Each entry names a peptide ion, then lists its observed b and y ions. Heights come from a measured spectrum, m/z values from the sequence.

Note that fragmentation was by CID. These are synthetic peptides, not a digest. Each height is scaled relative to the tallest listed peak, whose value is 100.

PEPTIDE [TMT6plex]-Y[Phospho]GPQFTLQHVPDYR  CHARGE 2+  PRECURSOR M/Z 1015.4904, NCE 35
peak 338.182 77.0 "y2" | peak 453.209 4.0 "y3" | peak 457.728 2.0 "y7++" | peak 473.200 34.0 "b1" | peak 514.270 5.0 "y8++" |
peak 530.221 8.0 "b2" | peak 550.262 47.0 "y4" | peak 564.793 2.0 "y9++" | peak 627.274 5.0 "b3" | peak 638.328 2.0 "y10++" |
peak 649.330 13.0 "y5" | peak 691.329 7.0 "b9++" | peak 702.357 14.0 "y11++" | peak 740.863 10.0 "b10++" | peak 750.883 2.0 "y12++" |
peak 755.333 19.0 "b4" | peak 786.389 40.0 "y6" | peak 789.389 4.0 "b11++" | peak 846.903 11.0 "b12++" | peak 902.401 26.0 "b5" |
peak 914.448 14.0 "y7" | peak 928.435 28.0 "b13++" | peak 1003.449 12.0 "b6" | peak 1027.532 15.0 "y8" | peak 1116.533 5.0 "b7" |
peak 1128.580 12.0 "y9" | peak 1244.591 30.0 "b8" | peak 1275.648 12.0 "y10" | peak 1381.650 25.0 "b9" | peak 1403.707 4.0 "y11" |
peak 1480.719 98.0 "b10" | peak 1500.759 6.0 "y12" | peak 1557.781 12.0 "y13" | peak 1577.771 4.0 "b11" | peak 1692.798 100.0 "b12" |
peak 1855.862 10.0 "b13"

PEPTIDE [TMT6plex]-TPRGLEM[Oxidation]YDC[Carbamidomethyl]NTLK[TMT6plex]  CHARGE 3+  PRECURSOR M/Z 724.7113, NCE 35
peak 376.276 22.2 "y1" | peak 442.264 22.2 "b6++" | peak 489.360 11.1 "y2" | peak 654.826 100.0 "b9++" | peak 709.828 22.2 "y9++" |
peak 864.481 55.6 "y5" | peak 921.458 11.1 "y13++"

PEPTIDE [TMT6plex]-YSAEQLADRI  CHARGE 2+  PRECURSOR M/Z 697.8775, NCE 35
peak 288.203 31.8 "y2" | peak 393.234 13.6 "b1" | peak 403.230 13.6 "y3" | peak 474.267 9.1 "y4" | peak 480.266 13.6 "b2" |
peak 551.303 13.6 "b3" | peak 587.351 4.5 "y5" | peak 632.330 72.7 "b9++" | peak 680.345 100.0 "b4" | peak 715.410 18.2 "y6" |
peak 808.404 40.9 "b5" | peak 844.452 9.1 "y7" | peak 915.489 9.1 "y8" | peak 921.488 18.2 "b6" | peak 992.525 13.6 "b7" |
peak 1002.521 31.8 "y9" | peak 1107.552 68.2 "b8"

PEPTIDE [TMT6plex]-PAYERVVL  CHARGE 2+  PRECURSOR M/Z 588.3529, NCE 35
peak 231.170 8.3 "y2" | peak 398.260 12.5 "b2" | peak 423.737 58.3 "b5++" | peak 473.271 39.6 "b6++" | peak 486.340 25.0 "y4" |
peak 522.806 100.0 "b7++" | peak 561.323 31.2 "b3" | peak 615.382 4.2 "y5" | peak 690.366 27.1 "b4" | peak 778.446 10.4 "y6" |
peak 846.467 4.2 "b5" | peak 849.483 8.3 "y7" | peak 945.536 6.2 "b6"

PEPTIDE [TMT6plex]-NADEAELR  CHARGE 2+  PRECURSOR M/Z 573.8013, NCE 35
peak 175.119 8.0 "y1" | peak 288.203 69.0 "y2" | peak 344.213 6.0 "b1" | peak 402.198 3.0 "y7++" | peak 415.250 6.0 "b2" |
peak 417.246 2.0 "y3" | peak 488.283 23.0 "y4" | peak 530.277 62.0 "b3" | peak 617.325 49.0 "y5" | peak 659.320 26.0 "b4" |
peak 730.357 16.0 "b5" | peak 732.352 4.0 "y6" | peak 803.389 7.0 "y7" | peak 859.399 100.0 "b6" | peak 972.484 15.0 "b7"

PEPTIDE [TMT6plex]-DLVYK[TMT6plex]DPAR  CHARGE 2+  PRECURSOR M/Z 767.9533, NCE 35
peak 343.209 59.0 "y3" | peak 345.197 4.0 "b1" | peak 458.236 4.0 "y4" | peak 557.350 4.0 "b3" | peak 595.858 30.0 "y8++" |
peak 596.853 12.0 "b6++" | peak 680.897 5.0 "b8++" | peak 720.413 2.0 "b4" | peak 815.494 2.0 "y5" | peak 978.557 4.0 "y6" |
peak 1077.671 5.0 "b5" | peak 1190.709 4.0 "y8" | peak 1192.698 100.0 "b6" | peak 1360.788 3.0 "b8"

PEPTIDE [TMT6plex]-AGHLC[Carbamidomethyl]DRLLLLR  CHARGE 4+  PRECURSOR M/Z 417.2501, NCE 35
peak 175.119 5.0 "y1" | peak 248.147 37.0 "b3++" | peak 288.203 6.0 "y2" | peak 301.207 4.0 "b1" | peak 304.690 6.0 "b4++" |
peak 347.182 15.0 "b7+++" | peak 358.229 39.0 "b2" | peak 384.705 8.0 "b5++" | peak 391.238 30.0 "y9+++" | peak 392.282 22.0 "y6++" |
peak 401.287 13.0 "y3" | peak 422.571 5.0 "b9+++" | peak 436.924 7.0 "y10+++" | peak 442.218 8.0 "b6++" | peak 449.795 21.0 "y7++" |
peak 455.931 3.0 "y11+++" | peak 460.266 8.0 "b10+++" | peak 495.288 48.0 "b3" | peak 497.960 4.0 "b11+++" | peak 514.371 6.0 "y4" |
peak 529.811 100.0 "y8++" | peak 576.811 1.0 "b8++" | peak 586.353 84.0 "y9++" | peak 608.372 2.0 "b4" | peak 627.455 5.0 "y5" |
peak 633.353 6.0 "b9++" | peak 683.393 2.0 "y11++" | peak 689.895 5.0 "b10++"

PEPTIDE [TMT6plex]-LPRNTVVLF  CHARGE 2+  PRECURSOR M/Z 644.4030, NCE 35
peak 279.170 5.0 "y2" | peak 343.254 15.0 "b1" | peak 355.729 2.0 "b4++" | peak 406.253 3.0 "b5++" | peak 424.753 1.0 "y7++" |
peak 455.787 12.0 "b6++" | peak 473.279 3.0 "y8++" | peak 505.321 54.0 "b7++" | peak 561.863 100.0 "b8++" | peak 811.499 1.0 "b5" |
peak 910.567 8.0 "b6" | peak 945.552 33.0 "y8" | peak 1009.636 21.0 "b7" | peak 1122.720 4.0 "b8"

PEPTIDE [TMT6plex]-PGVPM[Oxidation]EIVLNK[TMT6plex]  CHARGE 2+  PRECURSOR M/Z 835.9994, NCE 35
peak 327.223 1.5 "b1" | peak 376.276 28.4 "y1" | peak 384.244 26.9 "b2" | peak 472.803 13.4 "y6++" | peak 483.313 100.0 "b3" |
peak 490.319 14.9 "y2" | peak 546.320 4.5 "y7++" | peak 580.366 1.5 "b4" | peak 594.847 3.0 "y8++" | peak 603.403 20.9 "y3" |
peak 672.892 9.0 "y10++" | peak 702.471 14.9 "y4" | peak 727.401 4.5 "b5" | peak 815.555 10.4 "y5" | peak 856.444 3.0 "b6" |
peak 944.598 3.0 "y6" | peak 969.528 6.0 "b7" | peak 1068.596 11.9 "b8" | peak 1091.633 3.0 "y7" | peak 1181.680 9.0 "b9" |
peak 1188.686 100.0 "y8" | peak 1295.723 14.9 "b10" | peak 1344.776 1.5 "y10"

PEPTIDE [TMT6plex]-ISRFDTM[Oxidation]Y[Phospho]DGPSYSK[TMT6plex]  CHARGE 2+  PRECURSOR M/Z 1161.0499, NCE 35
peak 376.276 2.0 "y1" | peak 463.308 4.0 "y2" | peak 586.387 2.0 "b3" | peak 626.371 4.0 "y3" | peak 713.403 2.0 "y4" |
peak 733.456 2.0 "b4" | peak 810.456 3.0 "y5" | peak 848.483 30.0 "b5" | peak 867.477 100.0 "y6" | peak 868.360 26.0 "y12++" |
peak 946.410 1.0 "y13++" | peak 949.530 2.0 "b6" | peak 982.504 3.0 "y7" | peak 989.926 2.0 "y14++" | peak 1096.566 4.0 "b7" |
peak 1225.534 1.0 "y8" | peak 1339.595 2.0 "b8" | peak 1372.569 3.0 "y9" | peak 1454.622 41.0 "b9" | peak 1473.617 12.0 "y10" |
peak 1511.644 1.0 "b10" | peak 1588.644 1.0 "y11" | peak 1735.712 1.0 "y12"

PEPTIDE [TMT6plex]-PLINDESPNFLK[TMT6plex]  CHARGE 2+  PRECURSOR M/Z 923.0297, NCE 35
peak 376.276 27.0 "y1" | peak 440.307 32.0 "b2" | peak 489.360 13.0 "y2" | peak 553.391 28.0 "b3" | peak 636.428 11.0 "y3" |
peak 667.434 17.0 "b4" | peak 750.471 5.0 "y4" | peak 782.461 100.0 "b5" | peak 847.524 52.0 "y5" | peak 911.504 14.0 "b6" |
peak 934.556 27.0 "y6" | peak 998.536 34.0 "b7" | peak 1063.599 62.0 "y7" | peak 1178.625 16.0 "y8" | peak 1209.631 9.0 "b9" |
peak 1292.668 41.0 "y9" | peak 1356.700 11.0 "b10" | peak 1405.752 15.0 "y10" | peak 1469.784 17.0 "b11" | peak 1518.837 3.0 "y11"